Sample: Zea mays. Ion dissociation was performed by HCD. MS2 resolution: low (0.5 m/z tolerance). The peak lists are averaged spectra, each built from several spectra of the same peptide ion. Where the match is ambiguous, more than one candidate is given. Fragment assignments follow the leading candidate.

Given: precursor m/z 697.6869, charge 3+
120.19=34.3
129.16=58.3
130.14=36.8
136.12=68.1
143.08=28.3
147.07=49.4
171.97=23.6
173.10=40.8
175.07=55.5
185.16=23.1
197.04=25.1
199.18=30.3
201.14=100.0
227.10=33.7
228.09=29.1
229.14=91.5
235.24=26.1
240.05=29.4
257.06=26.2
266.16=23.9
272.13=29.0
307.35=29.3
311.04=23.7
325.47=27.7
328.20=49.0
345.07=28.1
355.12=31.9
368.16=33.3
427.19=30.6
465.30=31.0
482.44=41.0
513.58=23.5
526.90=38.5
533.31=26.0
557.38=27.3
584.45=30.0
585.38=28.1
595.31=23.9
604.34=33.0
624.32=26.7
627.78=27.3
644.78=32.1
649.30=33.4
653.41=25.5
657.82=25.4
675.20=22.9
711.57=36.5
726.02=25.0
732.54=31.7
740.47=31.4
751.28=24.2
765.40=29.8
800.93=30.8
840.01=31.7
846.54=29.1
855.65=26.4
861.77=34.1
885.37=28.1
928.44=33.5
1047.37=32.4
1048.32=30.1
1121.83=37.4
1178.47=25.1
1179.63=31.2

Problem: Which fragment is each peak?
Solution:
- 147.07: y1 +K
- 604.34: y5
- 732.54: y6 +Q
- 1047.37: y9 +GEE
- 1178.47: y10 +M
- 229.14: b2 +DL
- 328.20: b3 +V
- 427.19: b4 +V
- 800.93: b15++
- 129.16: y1-H2O
- 201.14: a2

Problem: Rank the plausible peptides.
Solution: DLVVTVQSAMGEEQIC[Carbamidomethyl]ALK
Estimated confidence: very strong, 99%
Runners-up: none close

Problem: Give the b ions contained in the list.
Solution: b2, b3, b4 and b15.